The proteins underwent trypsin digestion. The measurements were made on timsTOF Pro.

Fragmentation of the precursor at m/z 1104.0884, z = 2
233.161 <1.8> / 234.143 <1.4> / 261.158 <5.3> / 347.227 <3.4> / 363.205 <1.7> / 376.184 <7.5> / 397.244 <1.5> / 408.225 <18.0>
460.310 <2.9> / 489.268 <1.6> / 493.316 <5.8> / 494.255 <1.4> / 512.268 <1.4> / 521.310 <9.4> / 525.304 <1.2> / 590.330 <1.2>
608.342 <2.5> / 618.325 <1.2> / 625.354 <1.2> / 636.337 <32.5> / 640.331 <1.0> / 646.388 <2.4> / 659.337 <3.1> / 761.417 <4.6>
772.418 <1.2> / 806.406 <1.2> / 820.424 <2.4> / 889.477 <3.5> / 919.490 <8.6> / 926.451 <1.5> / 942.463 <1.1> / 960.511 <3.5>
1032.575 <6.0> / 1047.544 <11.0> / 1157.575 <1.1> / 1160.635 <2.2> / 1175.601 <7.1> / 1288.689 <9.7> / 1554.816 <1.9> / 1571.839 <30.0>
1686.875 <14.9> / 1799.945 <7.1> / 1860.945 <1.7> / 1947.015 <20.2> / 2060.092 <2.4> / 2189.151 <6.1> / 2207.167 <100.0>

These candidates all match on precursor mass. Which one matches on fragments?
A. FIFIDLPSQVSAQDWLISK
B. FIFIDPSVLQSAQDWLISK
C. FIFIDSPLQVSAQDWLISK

B, FIFIDPSVLQSAQDWLISK. A count of matched b and y ions gives 19 for A, 24 for B and 20 for C.

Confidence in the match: 99%
Assigned peaks: {"a2": 233.16, "y2": 234.14, "b2": 261.16, "y3": 347.23, "internal-FID": 376.18, "internal-PSVL": 397.24, "b3": 408.23, "y4": 460.31, "internal-IFID": 489.27, "a4": 493.32, "b4": 521.31, "internal-PSVLQ": 525.30, "a5": 608.34, "b5-18": 618.33, "b5": 636.34, "y5": 646.39, "y6": 761.42, "b7": 820.42, "y7": 889.48, "b8": 919.49, "y8": 960.51, "b9": 1032.58, "y9": 1047.54, "b10": 1160.64, "y10": 1175.60, "y11": 1288.69, "y14-17": 1554.82, "y14": 1571.84, "y15": 1686.88, "y16": 1799.95, "b16": 1860.95, "y17": 1947.02, "y18": 2060.09, "parent": 2207.17}